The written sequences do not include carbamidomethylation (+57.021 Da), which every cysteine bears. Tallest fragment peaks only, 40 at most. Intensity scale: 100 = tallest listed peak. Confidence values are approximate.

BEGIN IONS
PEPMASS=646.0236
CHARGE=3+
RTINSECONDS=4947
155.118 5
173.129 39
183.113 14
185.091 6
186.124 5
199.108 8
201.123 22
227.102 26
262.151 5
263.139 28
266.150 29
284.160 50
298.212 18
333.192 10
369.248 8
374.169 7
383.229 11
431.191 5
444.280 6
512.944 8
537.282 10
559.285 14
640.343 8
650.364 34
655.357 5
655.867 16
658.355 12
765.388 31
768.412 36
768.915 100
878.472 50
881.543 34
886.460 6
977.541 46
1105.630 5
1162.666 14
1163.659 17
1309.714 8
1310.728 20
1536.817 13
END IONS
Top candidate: VTTVPEFGKVLDLFQSR
Confidence: very strong
Alternative assignments: none
Elemental formula: C89H142N22O26
Monoisotopic mass: 1935.0466 Da
Share of listed intensity explained: 60%
Protein: NADP-dependent oxidoreductase domain-containing protein (SMACR_09251, A0A8S8ZJJ8)
Protein positions: 68-84
Taxon: Sordaria macrospora
Peak identities: 284.160 [b(3)-H2O] | 878.472 [y(7)] | 977.541 [y(8)] | 173.129 [a(2)] | 768.412 [y(13) 2+] | 650.364 [y(5)] | 765.388 [y(6)] | 227.102 [int. PE] | 201.123 [b(2)] | 183.113 [b(2)-H2O] | 559.285 [int. PEFGK] | 1162.666 [y(10)] | 658.355 [int. PEFGKV] | 383.229 [b(4)-H2O] | 537.282 [y(4)] | 333.192 [int. FGK] | 199.108 [int. PE-CO] | 640.343 [precursor-NH3 3+] | 1309.714 [y(11)] | 374.169 [int. PEF] | 186.124 [int. GK] | 655.357 [y(11) 2+] | 1105.630 [y(9)] | 431.191 [int. PEFG] | 262.151 [y(2)]

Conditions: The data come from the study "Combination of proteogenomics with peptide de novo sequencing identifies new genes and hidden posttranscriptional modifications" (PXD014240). Source organism: Sordaria macrospora. Recorded for this sample: strain: R19027 (wild type); genotype: wild type; genome: PRJNA391581; material: mycelium; time: 7 days; medium: BMM liquid medium; method: trypsin digestion, pH 8. The proteins were cleaved with trypsin.